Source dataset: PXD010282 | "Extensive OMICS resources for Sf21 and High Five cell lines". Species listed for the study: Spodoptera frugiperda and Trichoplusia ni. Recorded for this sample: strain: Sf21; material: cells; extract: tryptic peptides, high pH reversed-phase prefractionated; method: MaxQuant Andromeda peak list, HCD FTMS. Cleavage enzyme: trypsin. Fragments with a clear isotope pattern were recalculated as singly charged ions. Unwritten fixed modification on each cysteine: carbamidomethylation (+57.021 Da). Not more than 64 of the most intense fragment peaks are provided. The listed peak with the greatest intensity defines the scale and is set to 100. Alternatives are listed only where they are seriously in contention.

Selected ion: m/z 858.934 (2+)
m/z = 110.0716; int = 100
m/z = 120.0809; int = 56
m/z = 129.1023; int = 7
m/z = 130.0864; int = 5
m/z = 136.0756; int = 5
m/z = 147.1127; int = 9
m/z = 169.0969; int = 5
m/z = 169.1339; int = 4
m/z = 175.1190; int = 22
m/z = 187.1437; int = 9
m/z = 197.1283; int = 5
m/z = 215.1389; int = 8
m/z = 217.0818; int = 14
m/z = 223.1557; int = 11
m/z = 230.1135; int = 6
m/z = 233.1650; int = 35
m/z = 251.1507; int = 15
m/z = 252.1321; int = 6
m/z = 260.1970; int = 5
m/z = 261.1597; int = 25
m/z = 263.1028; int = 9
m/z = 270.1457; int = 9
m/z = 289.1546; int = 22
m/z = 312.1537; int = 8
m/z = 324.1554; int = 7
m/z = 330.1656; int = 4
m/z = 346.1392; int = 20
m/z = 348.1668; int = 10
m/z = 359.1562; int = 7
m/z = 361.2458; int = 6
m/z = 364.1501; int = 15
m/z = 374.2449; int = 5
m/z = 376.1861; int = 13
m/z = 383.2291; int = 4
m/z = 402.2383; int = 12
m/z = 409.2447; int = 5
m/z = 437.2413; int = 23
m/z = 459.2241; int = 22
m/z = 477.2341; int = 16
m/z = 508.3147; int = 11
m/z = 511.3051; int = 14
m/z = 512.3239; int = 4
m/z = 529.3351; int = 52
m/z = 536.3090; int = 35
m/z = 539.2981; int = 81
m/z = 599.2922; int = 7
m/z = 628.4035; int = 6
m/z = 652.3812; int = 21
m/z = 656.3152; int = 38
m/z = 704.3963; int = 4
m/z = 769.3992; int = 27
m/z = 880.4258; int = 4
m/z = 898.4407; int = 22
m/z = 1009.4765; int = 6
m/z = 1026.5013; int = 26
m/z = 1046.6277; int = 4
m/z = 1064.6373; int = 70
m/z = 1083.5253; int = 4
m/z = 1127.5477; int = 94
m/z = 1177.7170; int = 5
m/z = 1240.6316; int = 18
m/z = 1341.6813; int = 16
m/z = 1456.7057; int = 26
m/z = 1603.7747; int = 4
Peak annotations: y1 (175.12), y4 (599.29), y5 (656.32), y6 (769.40), y7 (898.44), y8 (1026.50), y9 (1127.55), y10 (1240.63), y11 (1341.68), y12 (1456.71), y13 (1603.77), b2 (261.16), b3 (376.19), b4 (477.23), y2-17 (348.17), y7-18 (880.43), y8-17 (1009.48), b4-18 (459.22), a2 (233.17), int. TI-28 (187.14), int. TI-18 (197.13), int. TI (215.14), int. DT (217.08), int. TQ (230.11), int. FD (263.10), int. DTI-18 (312.15), int. DTI (330.17), int. FDT-18 (346.14), int. TQE (359.16), int. FDT (364.15), F immonium (120.08)
Leading candidate: IFDTITQEIGSFW(kyn)R (0.90)
Molecular formula: C79H117N19O24
Monoisotopic mass: 1715.8519 Da
Neutral mass: 1715.853 Da
Order not shown by the fragments: S11-W13